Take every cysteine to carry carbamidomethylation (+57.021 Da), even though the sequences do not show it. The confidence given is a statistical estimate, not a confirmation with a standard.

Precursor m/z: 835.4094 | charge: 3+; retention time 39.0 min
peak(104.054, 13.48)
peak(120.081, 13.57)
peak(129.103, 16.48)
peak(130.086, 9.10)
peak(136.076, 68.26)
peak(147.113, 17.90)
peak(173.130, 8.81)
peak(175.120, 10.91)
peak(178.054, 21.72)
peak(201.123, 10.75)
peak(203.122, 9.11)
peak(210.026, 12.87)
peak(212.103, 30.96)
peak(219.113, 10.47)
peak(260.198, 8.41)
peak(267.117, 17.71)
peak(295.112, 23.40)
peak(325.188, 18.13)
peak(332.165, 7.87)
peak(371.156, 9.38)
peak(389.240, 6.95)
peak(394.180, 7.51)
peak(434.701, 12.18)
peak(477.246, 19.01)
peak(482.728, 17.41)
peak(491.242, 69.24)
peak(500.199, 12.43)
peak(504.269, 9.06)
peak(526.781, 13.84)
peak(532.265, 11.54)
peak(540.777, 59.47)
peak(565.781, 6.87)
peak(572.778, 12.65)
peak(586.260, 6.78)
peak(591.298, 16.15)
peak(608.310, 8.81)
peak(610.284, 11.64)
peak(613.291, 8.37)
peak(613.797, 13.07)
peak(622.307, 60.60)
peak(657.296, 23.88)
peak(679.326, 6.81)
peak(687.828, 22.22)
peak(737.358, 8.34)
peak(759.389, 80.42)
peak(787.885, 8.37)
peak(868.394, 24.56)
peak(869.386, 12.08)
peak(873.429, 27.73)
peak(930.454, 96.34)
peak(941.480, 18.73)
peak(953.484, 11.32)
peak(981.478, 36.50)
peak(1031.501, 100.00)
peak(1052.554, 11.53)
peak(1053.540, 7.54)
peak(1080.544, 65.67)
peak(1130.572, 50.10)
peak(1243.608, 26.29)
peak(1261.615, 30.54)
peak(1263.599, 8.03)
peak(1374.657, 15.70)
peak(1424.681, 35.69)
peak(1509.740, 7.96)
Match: GDREQAPNLVYMVTGNPASDEIK
Confidence: 99%
Mods: none
Formula: C106H170N30O38S
Calculated mass: 2503.2013 Da
Intensity explained: 85%
Cleavages seen: 16 of 22
Observed mass: 2503.206 Da
Fragment ions:
peak(104.054, 13.48) <immonium M>
peak(120.081, 13.57) <?>
peak(129.103, 16.48) <y1-H2O+>
peak(130.086, 9.10) <y1-NH3+>
peak(136.076, 68.26) <immonium Y>
peak(147.113, 17.90) <y1+>
peak(173.130, 8.81) <int VT-CO>
peak(175.120, 10.91) <?>
peak(178.054, 21.72) <?>
peak(201.123, 10.75) <int VT>
peak(203.122, 9.11) <?>
peak(210.026, 12.87) <?>
peak(212.103, 30.96) <int PN>
peak(219.113, 10.47) <?>
peak(260.198, 8.41) <y2+>
peak(267.117, 17.71) <int YM-CO>
peak(295.112, 23.40) <int YM>
peak(325.188, 18.13) <int PNL>
peak(332.165, 7.87) <int MVT>
peak(371.156, 9.38) <int PASD>
peak(389.240, 6.95) <y3+>
peak(394.180, 7.51) <int VYM>
peak(434.701, 12.18) <b8++>
peak(477.246, 19.01) <?>
peak(482.728, 17.41) <b9-NH3++>
peak(491.242, 69.24) <b9++>
peak(500.199, 12.43) <int PASDE>
peak(504.269, 9.06) <y4+>
peak(526.781, 13.84) <?>
peak(532.265, 11.54) <b10-NH3++>
peak(540.777, 59.47) <b10++>
peak(565.781, 6.87) <?>
peak(572.778, 12.65) <?>
peak(586.260, 6.78) <b5+>
peak(591.298, 16.15) <y5+>
peak(608.310, 8.81) <?>
peak(610.284, 11.64) <?>
peak(613.291, 8.37) <?>
peak(613.797, 13.07) <b11-NH3++>
peak(622.307, 60.60) <b11++>
peak(657.296, 23.88) <b6+>
peak(679.326, 6.81) <?>
peak(687.828, 22.22) <b12++>
peak(737.358, 8.34) <b13++>
peak(759.389, 80.42) <y7+>
peak(787.885, 8.37) <b14++>
peak(868.394, 24.56) <b8+>
peak(869.386, 12.08) <?>
peak(873.429, 27.73) <y8+>
peak(930.454, 96.34) <y9+>
peak(941.480, 18.73) <?>
peak(953.484, 11.32) <a9+>
peak(981.478, 36.50) <b9+>
peak(1031.501, 100.00) <y10+>
peak(1052.554, 11.53) <a10+>
peak(1053.540, 7.54) <?>
peak(1080.544, 65.67) <b10+>
peak(1130.572, 50.10) <y11+>
peak(1243.608, 26.29) <b11+>
peak(1261.615, 30.54) <y12+>
peak(1263.599, 8.03) <?>
peak(1374.657, 15.70) <b12+>
peak(1424.681, 35.69) <y13+>
peak(1509.740, 7.96) <?>

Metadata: The sample was sourced from Homo sapiens. Sample details: strain: HUVEC; material: endothelial cell lysate immunoprecipitate; treatment: VEGF; time: 60 min; method: nanoLC-MS/MS Q Exactive, label-free DDA. Peptide fragmentation: HCD.